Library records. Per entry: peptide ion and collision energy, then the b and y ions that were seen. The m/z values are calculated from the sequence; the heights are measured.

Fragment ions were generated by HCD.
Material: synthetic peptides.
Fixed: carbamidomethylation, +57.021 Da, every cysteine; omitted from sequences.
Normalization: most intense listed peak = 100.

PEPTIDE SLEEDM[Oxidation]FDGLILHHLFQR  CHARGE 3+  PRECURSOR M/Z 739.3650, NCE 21
175.119 2 y1
201.123 65 b2
303.178 1 y2
330.166 24 b3
419.228 2 y6++
450.246 2 y3
459.209 10 b4
475.770 5 y7++
532.312 4 y8++
563.330 2 y4
574.235 5 b5
617.364 12 y10++
674.878 13 y11++
700.389 4 y5
721.271 2 b6
748.412 21 y12++
821.930 20 y13++
837.448 3 y6
868.339 1 b7
879.443 47 y14++
943.965 71 y15++
950.532 2 y7
983.366 2 b8
1008.486 100 y16++
1021.488 2 b17++
1233.721 1 y10

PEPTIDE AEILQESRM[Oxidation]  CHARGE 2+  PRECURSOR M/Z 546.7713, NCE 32
166.053 21 y1
201.087 100 b2
314.171 56 b3
322.154 5 y2
333.647 6 y5++
390.189 7 y6++
409.186 28 y3
427.255 6 b4
446.731 2 y7++
464.248 1 b8++
538.229 58 y4
666.288 97 y5
684.356 1 b6
771.388 4 b7
779.372 81 y6
892.456 25 y7
927.489 3 b8

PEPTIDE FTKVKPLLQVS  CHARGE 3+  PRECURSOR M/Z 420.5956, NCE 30
106.050 100 y1
205.118 18 y2
249.123 27 b2
302.694 1 b5++
351.221 1 b6++
377.218 8 b3
407.763 14 b7++
464.305 25 b8++
476.287 18 b4
506.332 7 y9++
528.334 21 b9++
577.868 3 b10++
604.382 4 b5
784.493 2 y7
814.519 6 b7
927.603 6 b8
1055.661 4 b9

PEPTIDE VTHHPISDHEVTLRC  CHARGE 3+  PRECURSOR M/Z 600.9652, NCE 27
179.048 18 y1
201.123 8 b2
335.150 7 y2
338.182 26 b3
444.222 5 b8++
448.234 9 y3
457.729 20 y7++
475.241 18 b4
512.752 22 b9++
515.243 4 y8++
549.281 24 y4
558.759 6 y9++
572.294 3 b5
577.273 40 b10++
615.301 5 y10++
626.807 8 b11++
648.350 35 y5
663.827 100 y11++
732.357 54 y12++
777.392 22 y6
800.886 23 y13++
887.437 11 b8
914.451 5 y7

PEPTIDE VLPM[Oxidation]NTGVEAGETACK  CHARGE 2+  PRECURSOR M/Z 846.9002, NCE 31
147.113 3 y1
213.160 3 b2
307.143 11 y2
310.213 1 b3
378.181 6 y3
479.228 9 y4
608.271 2 y5
665.292 10 y6
692.298 3 y13++
736.329 13 y7
740.824 100 y14++
797.366 3 y15++
828.428 1 b8
865.372 18 y8
964.440 5 y9
1021.462 18 y10
1122.510 8 y11
1236.552 16 y12
1383.588 2 y13
1480.641 3 y14

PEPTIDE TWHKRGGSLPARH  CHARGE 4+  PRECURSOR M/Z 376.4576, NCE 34
156.077 34 y1
185.101 1 b4+++
240.638 47 y4++
256.142 1 b6+++
288.134 10 b2
312.178 29 y2
360.212 44 y10+++
374.205 1 b10+++
383.215 56 y3
405.899 23 y11+++
412.220 1 b7++
425.193 5 b3
455.736 9 b8++
467.925 2 y12+++
475.768 3 y9++
480.268 100 y4
512.278 3 b9++
539.815 39 y10++
593.352 3 y5
608.344 7 y11++
794.427 2 y8
910.464 1 b8